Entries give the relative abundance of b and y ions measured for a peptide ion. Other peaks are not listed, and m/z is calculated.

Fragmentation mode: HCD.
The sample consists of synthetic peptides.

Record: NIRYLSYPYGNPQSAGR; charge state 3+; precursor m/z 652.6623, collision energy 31
175.119 60 y1+
228.134 20 b2+
232.140 60 y2+
303.178 50 y3+
308.164 370 y6++
374.211 20 b6++
384.235 50 b3+
390.210 230 y4+
455.743 10 b7++
504.269 60 b8++
518.268 130 y5+
523.754 250 y10++
547.299 40 b4+
605.286 30 y11++
614.311 10 b10++
615.321 999 y6+
660.383 90 b5+
747.415 340 b6+
786.385 649 y8+
864.926 20 y15++
910.478 799 b7+
949.449 300 y9+
1046.501 250 y10+
1170.594 40 b9+
1227.616 60 b10+
1341.659 90 b11+

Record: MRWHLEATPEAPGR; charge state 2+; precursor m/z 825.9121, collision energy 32
175.119 375 y1+
288.149 275 b2+
329.193 400 y3+
400.230 999 y4+
589.302 150 y11++
611.287 100 b4+
626.326 325 y6+
682.341 150 y12++
727.373 175 y7+
798.410 575 y8+
853.414 325 b6+
927.453 425 y9+
1025.499 300 b8+
1040.537 450 y10+
1177.596 200 y11+
1251.594 799 b10+
1322.631 400 b11+
1363.675 475 y12+
1476.705 150 b13+

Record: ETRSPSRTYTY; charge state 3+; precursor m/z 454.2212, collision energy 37
182.081 999 y1+
231.098 20 b2+
283.129 120 y2+
387.199 80 b3+
407.712 320 b7++
458.236 270 b8++
474.231 50 b4+
539.767 210 b9++
565.783 20 y9++
590.291 90 b10++
616.307 50 y10++
658.315 70 b6+
703.341 20 y5+
790.373 20 y6+
887.426 20 y7+
915.464 20 b8+

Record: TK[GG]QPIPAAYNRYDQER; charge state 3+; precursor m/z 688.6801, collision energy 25
175.119 10 y1+
344.193 150 b2+
432.220 30 y3+
472.251 220 b3+
682.388 30 b5+
691.826 170 y11++
748.368 20 y12++
796.894 999 y13++
860.924 599 y14++

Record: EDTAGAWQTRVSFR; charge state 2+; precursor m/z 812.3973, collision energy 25
175.119 80 y1+
322.187 20 y2+
346.124 20 b3+
409.219 20 y3+
508.288 20 y4+
545.220 10 b6+
604.320 10 y10++
639.839 10 y11++
690.363 999 y12++
731.299 20 b7+
747.876 100 y13++
1116.507 10 b10+
1449.676 30 b13+

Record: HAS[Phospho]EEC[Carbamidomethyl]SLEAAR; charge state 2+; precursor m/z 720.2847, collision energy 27
175.119 140 y1+
209.103 999 b2+
246.156 60 y2+
317.193 200 y3+
376.102 50 b3+
446.236 90 y4+
505.144 40 b4+
559.320 60 y5+
634.187 140 b5+
646.352 130 y6+
794.217 60 b6+
806.383 240 y7+
935.425 220 y8+
994.334 50 b8+
1064.468 310 y9+
1123.376 50 b9+
1231.466 420 y10+
1265.450 50 b11+
1302.503 110 y11+

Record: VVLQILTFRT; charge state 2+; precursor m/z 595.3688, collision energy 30
120.066 70 y1+
199.144 869 b2+
312.228 190 b3+
439.758 30 y7++
440.287 170 b4+
496.300 80 y8++
524.283 450 y4+
553.371 90 b5+
637.367 859 y5+
750.451 999 y6+
878.509 769 y7+
991.594 739 y8+
1070.672 20 b9+
1090.662 70 y9+

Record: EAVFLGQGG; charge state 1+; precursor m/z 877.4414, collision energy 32
201.087 480 b2+
261.119 150 y3+
300.155 999 b3+
318.141 120 y4+
431.225 160 y5+
447.224 390 b4+
560.308 140 b5+
578.293 120 y6+
617.329 40 b6+

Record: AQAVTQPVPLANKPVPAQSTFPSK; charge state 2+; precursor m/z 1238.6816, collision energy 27
200.103 250 b2+
271.140 480 b3+
331.198 819 y3+
370.208 450 b4+
471.256 310 b5+
478.266 230 y4+
579.314 140 y5+
599.315 649 b6+
666.346 170 y6+
696.367 130 b7+
795.436 480 b8+
841.467 290 y16++
841.983 170 b17++
939.528 699 y18++
962.494 819 y9+
1003.557 160 y19++
1005.573 80 b10+
1054.081 380 y20++
1073.586 80 b21++
1076.610 110 b11+
1103.615 150 y21++
1139.134 230 y22++
1158.615 609 y11+
1165.629 60 b23++
1286.710 100 y12+
1318.748 100 b13+
1400.753 210 y13+
1471.790 160 y14+
1514.869 310 b15+
1681.927 999 y16+
1682.959 989 b17+
1878.048 739 y18+

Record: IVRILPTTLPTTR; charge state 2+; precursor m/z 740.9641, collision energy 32
175.119 519 y1+
213.160 140 b2+
276.167 60 y2+
369.261 450 b3+
474.267 170 y4+
482.345 90 b4+
587.351 40 y5+
595.429 170 b5+
634.888 150 y11++
684.422 80 y12++
688.399 40 y6+
789.446 60 y7+
886.499 999 y8+
894.577 150 b8+
999.583 420 y9+
1007.661 549 b9+
1112.667 579 y10+
1205.762 50 b11+
1306.809 140 b12+

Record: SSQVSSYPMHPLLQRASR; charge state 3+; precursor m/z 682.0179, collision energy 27
175.071 30 b2+
303.130 130 b3+
402.198 110 b4+
470.788 30 y8++
489.230 30 b5+
653.364 370 y11++
734.896 140 y12++
778.412 260 y13++
821.928 999 y14++
871.462 420 y15++
935.491 50 y16++

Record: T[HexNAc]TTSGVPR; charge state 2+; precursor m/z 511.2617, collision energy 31
272.172 280 y2+
308.674 70 y6++
371.240 50 y3+
428.262 250 y4+
515.294 420 y5+
616.341 999 y6+
717.389 60 y7+